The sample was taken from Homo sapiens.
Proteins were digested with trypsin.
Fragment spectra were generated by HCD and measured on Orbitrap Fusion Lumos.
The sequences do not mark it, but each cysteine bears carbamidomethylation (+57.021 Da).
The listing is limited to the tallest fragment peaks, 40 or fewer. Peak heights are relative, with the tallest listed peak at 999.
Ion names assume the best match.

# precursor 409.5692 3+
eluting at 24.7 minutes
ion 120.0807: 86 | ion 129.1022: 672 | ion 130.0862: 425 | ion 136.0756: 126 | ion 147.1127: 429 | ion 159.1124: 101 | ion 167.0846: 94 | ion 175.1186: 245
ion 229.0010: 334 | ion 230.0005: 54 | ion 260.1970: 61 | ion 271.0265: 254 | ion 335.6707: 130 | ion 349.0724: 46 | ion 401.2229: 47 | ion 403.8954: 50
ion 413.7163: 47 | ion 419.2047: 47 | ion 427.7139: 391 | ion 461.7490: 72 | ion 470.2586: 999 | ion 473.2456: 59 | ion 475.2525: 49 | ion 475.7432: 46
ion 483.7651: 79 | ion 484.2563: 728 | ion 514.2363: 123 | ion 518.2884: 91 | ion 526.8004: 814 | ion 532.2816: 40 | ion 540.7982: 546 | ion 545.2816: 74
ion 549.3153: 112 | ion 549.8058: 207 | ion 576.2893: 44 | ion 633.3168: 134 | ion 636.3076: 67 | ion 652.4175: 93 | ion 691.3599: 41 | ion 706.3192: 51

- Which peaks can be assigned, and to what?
  526.8004 (y9-H2O++), 484.2563 (b8++), 129.1022 (y1-H2O+), 540.7982 (b9++), 147.1127 (y1+), 130.0862 (y1-NH3+), 427.7139 (b7++), 335.6707 (b5++), 514.2363 (b4+), 260.1970 (y2+), 403.8954 (parent-NH3+++), 475.2525 (b8-H2O++), 419.2047 (b7-NH3++), 475.7432 (b8-NH3++), 532.2816 (b9-NH3++)

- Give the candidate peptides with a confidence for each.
  #1 RNQDRPSLLK (confident, 99%)

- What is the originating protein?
  Ceramide synthase 2 (CERS2, Q96G23), residues 122 to 131.

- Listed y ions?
  y1 and y2.

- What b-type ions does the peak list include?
  b4, b5, b7, b8 and b9.